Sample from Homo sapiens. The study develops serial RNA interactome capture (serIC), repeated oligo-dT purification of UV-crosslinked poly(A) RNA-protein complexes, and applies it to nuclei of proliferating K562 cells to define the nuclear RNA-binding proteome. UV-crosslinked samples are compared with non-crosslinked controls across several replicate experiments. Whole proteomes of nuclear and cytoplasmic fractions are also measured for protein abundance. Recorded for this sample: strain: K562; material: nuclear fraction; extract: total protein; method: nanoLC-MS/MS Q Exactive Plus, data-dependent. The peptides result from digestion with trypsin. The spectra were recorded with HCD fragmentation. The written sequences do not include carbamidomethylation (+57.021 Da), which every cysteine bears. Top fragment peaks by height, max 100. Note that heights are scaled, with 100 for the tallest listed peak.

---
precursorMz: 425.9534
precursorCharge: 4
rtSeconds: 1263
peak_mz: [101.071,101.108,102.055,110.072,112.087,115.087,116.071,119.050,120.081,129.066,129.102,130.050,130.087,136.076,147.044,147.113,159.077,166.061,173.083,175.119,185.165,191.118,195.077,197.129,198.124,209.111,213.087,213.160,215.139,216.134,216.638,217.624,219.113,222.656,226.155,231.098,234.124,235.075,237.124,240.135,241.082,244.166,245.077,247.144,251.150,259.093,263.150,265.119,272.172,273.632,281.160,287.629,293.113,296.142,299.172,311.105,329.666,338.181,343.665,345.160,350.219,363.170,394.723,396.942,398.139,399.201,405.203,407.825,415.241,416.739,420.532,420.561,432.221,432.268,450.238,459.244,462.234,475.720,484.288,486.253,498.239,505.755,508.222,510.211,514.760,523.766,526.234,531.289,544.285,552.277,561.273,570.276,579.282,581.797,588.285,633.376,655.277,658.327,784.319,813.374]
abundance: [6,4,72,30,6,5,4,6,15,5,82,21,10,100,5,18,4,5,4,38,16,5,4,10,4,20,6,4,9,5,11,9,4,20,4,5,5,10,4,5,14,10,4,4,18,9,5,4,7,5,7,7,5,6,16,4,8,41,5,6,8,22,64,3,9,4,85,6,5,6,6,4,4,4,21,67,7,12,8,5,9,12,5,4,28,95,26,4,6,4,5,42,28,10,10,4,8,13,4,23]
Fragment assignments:
175.119,y1 +R
432.268,y3 +TR
216.638,y3++
281.160,y4++ +E
338.181,y5++ +N
394.723,y6++ +I
459.244,y7++ +E
523.766,y8++ +E
588.285,y9++ +E
216.134,b2 +KS
363.170,b3 +M(ox)
526.234,b4 +Y
655.277,b5 +E
784.319,b6 +E
415.241,y3-NH3
544.285,y4-NH3
658.327,y5-NH3
329.666,y5-NH3++
450.238,y7-H2O++
514.760,y8-H2O++
579.282,y9-H2O++
198.124,b2-H2O
299.172,b3-CH4SO
345.160,b3-H2O
173.083,b3-H2O++
462.234,b4-CH4SO
508.222,b4-H2O
101.108,a1
498.239,a4
213.087,int. ET-H2O
231.098,int. ET
235.075,int. SM(ox)
241.082,int. EE-H2O
259.093,int. EE
265.119,int. YE-CO
293.113,int. YE
311.105,int. M(ox)Y
398.139,int. SM(ox)Y
102.055,immonium E
112.087,immonium R-NH3
136.076,immonium Y
Candidates, best first: {"KSM(ox)YEEEINETRR": "99%"}
Intensity explained: 55% | Protein's organism: Homo sapiens | Observed mass: 1699.784 Da | Order not fixed by the main ion series: K1-S2, T11-R12